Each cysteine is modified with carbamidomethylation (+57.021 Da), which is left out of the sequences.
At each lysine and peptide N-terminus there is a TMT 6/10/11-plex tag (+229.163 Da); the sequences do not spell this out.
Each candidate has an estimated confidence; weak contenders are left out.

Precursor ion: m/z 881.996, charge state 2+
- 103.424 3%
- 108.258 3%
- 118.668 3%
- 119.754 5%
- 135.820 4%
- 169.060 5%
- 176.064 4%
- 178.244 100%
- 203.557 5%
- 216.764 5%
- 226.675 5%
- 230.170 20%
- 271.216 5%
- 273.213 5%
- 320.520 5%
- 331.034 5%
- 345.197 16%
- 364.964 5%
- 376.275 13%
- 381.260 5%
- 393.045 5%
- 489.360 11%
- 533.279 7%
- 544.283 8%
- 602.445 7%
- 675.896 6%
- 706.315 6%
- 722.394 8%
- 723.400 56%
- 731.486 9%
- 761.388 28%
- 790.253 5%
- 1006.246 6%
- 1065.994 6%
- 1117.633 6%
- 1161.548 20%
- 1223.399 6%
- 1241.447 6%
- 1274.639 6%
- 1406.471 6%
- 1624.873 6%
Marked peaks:
mz,ion
761.388,b5
1161.548,b9
230.170,whole tag
345.197,b1
376.275,y1
489.360,y2
731.486,y4
602.445,y3
533.279,b3
1274.639,b10
1117.633,y8
ID: DSTLDAAEEIIK
Match probability: 99%
Chemical formula: C71[13C]8H133N15[15N]2O27
Calculated mass: 1761.9766 Da
Matched intensity: 32%
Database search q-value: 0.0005
Species: Homo sapiens
Residues whose order the peaks leave open: S2-T3, A6-E8

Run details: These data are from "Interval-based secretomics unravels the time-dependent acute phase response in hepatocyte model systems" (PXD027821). The origin of the sample is Homo sapiens. Experimental condition: material: secretome (cell culture supernatant). The peptides come from proteins digested with trypsin. Which instrument? Q Exactive.